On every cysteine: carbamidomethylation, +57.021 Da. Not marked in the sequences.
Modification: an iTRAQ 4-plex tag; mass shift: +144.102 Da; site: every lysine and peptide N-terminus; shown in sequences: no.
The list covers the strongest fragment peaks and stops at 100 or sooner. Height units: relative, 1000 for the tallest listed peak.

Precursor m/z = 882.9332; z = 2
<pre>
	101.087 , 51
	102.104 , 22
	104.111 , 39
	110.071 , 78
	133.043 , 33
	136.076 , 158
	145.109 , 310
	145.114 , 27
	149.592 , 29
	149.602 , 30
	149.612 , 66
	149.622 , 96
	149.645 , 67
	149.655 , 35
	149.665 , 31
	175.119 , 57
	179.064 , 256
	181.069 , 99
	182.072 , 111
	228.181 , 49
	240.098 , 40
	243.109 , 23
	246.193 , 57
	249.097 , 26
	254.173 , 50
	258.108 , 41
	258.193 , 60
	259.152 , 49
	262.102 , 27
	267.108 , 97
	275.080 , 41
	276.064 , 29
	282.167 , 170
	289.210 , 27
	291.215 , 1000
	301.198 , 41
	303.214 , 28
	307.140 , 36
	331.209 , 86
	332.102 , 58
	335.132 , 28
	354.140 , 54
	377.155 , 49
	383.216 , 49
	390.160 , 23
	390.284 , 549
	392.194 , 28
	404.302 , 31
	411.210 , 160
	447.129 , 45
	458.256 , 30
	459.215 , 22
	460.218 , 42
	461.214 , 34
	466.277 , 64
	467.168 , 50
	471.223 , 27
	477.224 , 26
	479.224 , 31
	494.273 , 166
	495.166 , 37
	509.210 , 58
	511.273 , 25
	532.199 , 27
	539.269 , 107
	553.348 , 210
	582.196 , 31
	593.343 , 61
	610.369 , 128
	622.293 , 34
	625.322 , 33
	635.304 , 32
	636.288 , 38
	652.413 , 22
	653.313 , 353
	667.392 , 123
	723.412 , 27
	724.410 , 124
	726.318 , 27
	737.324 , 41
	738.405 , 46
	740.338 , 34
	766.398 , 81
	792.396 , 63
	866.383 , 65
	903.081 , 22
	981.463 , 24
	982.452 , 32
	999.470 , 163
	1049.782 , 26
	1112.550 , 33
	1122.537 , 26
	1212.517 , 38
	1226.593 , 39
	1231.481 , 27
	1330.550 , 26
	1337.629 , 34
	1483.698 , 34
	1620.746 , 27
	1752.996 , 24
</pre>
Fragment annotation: 110.07 immonium H, 133.04 immonium C(cam), 136.08 immonium Y, 145.11 whole tag, 240.10 internal-EQ-H2O, 243.11 internal-QN, 254.17 a1, 258.11 internal-EQ, 275.08 internal-CGG, 276.06 internal-DC, 282.17 b1, 291.22 y1, 332.10 internal-CGGG, 383.22 a2, 390.28 y2, 411.21 b2, 471.22 internal-QNID, 511.27 a3, 539.27 b3, 553.35 y3, 593.34 y4-NH3, 610.37 y4, 625.32 a4, 635.30 b4-H2O, 636.29 b4-NH3, 653.31 b4, 667.39 y5, 724.41 y6, 738.41 a5, 766.40 b5, 981.46 y8-H2O, 982.45 y8-NH3, 999.47 y8, 1112.55 y9, 1212.52 b10, 1226.59 y10, 1337.63 y11-NH3, 1483.70 y12
ID: HEQNIDCGGGYVK
Match confidence: 99%
PTMs: only the fixed ones
Precursor error: +0.8 ppm
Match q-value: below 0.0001
From protein: Calreticulin (Calr, P14211)
Location: 99-111
Taxon: Mus musculus
Precursor neutral mass: 1763.852 Da

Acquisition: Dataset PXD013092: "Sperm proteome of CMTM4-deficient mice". The material is from Mus musculus. Recorded for this sample: material: sperm; itraq mix: Cmtm4 knockout and wild type. Protein cleavage by trypsin. Note that the instrument was Q Exactive.